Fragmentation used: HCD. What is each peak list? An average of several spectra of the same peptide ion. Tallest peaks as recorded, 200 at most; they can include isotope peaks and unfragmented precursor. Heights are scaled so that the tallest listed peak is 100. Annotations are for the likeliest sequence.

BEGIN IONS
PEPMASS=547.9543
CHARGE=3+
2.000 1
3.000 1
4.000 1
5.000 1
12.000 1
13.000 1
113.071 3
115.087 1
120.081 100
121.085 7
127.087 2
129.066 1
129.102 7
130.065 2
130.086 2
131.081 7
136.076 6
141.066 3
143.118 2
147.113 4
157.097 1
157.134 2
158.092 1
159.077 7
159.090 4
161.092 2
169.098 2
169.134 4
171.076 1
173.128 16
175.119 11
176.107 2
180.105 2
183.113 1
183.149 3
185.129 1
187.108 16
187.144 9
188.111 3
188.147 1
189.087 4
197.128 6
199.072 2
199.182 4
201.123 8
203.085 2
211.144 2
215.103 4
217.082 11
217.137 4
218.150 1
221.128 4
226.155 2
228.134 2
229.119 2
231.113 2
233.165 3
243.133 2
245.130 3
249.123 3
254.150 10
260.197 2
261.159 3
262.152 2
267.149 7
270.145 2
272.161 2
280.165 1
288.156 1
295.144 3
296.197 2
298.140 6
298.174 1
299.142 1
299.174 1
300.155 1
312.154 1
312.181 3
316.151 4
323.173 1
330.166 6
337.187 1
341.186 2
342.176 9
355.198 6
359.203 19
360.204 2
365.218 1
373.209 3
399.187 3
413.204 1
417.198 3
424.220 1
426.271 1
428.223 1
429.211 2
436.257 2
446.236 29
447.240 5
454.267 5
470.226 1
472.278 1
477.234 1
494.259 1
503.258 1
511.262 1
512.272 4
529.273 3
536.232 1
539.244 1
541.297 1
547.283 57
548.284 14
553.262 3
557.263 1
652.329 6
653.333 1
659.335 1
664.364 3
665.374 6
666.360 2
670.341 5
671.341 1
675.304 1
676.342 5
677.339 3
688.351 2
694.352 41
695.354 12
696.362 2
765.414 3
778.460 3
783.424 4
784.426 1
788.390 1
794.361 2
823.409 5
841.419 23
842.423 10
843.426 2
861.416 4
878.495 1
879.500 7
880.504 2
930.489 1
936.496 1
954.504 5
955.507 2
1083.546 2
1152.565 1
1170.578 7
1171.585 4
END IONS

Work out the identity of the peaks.
| m/z | ion |
|---|---|
| 175.119 | y1 +R |
| 262.152 | y2 +S |
| 359.203 | y3 +P |
| 180.105 | y3^2 |
| 446.236 | y4 +S |
| 694.352 | y6 +FT |
| 841.419 | y7 +F |
| 954.504 | y8 +I |
| 1083.546 | y9 +E |
| 1170.578 | y10 +S |
| 159.077 | b2 +GT |
| 272.161 | b3 +L |
| 373.209 | b4 +T |
| 472.278 | b5 +V |
| 688.351 | b7 +SE |
| 158.092 | y1-17 |
| 342.176 | y3-17 |
| 428.223 | y4-18 |
| 429.211 | y4-17 |
| 529.273 | y5-18 |
| 676.342 | y6-18 |
| 823.409 | y7-18 |
| 936.496 | y8-18 |
| 1152.565 | y10-18 |
| 141.066 | b2-18 |
| 254.150 | b3-18 |
| 355.198 | b4-18 |
| 454.267 | b5-18 |
| 541.297 | b6-18 |
| 670.341 | b7-18 |
| 783.424 | b8-18 |
| 930.489 | b9-18 |
| 131.081 | a2 |
| 161.092 | int TS-28 |
| 169.098 | int VS-18 |
| 171.076 | int TS-18 |
| 173.128 | int TV-28 |
| 183.113 | int TV-18 |
| 187.108 | int VS |
| 189.087 | int TS |
| 199.072 | int SE-18 |
| 201.123 | int TV |
| 217.082 | int SE |
| 221.128 | int FT-28 |
| 231.113 | int FT-18 |
| 233.165 | int IF-28 |
| 243.133 | int EI |
| 249.123 | int FT |
| 261.159 | int IF |
| 267.149 | int FF-28 |
| 270.145 | int TVS-18 |
| 288.156 | int TVS |
| 295.144 | int FF |
| 298.140 | int VSE-18 |
| 312.154 | int SEI-18 |
| 316.151 | int VSE |
| 330.166 | int SEI |
| 417.198 | int TVSE |
| 477.234 | int SEIF |
| 120.081 | imm. F |
| 121.085 | imm. F isotope |
| 188.111 | int VS isotope |
| 299.142 | int VSE-18 isotope |
| 360.204 | y3 isotope |
| 447.240 | y4 isotope |
| 671.341 | b7-18 isotope |
| 677.339 | y6-18 isotope |
| 695.354 | y6 isotope |
| 696.362 | y6 2nd isotope |
| 784.426 | b8-18 isotope |
| 842.423 | y7 isotope |
| 843.426 | y7 2nd isotope |
| 955.507 | y8 isotope |
| 1171.585 | y10 isotope |

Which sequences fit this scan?
GTLTVSEIFFTSPSR (near certain)

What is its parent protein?
Uncharacterized protein YgeY (ygeY, P65807), residues 237 to 251.

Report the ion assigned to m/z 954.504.
The peak at m/z 954.504 belongs to y8, i.e. the last 8 residues (IFFTSPSR), charge 1+.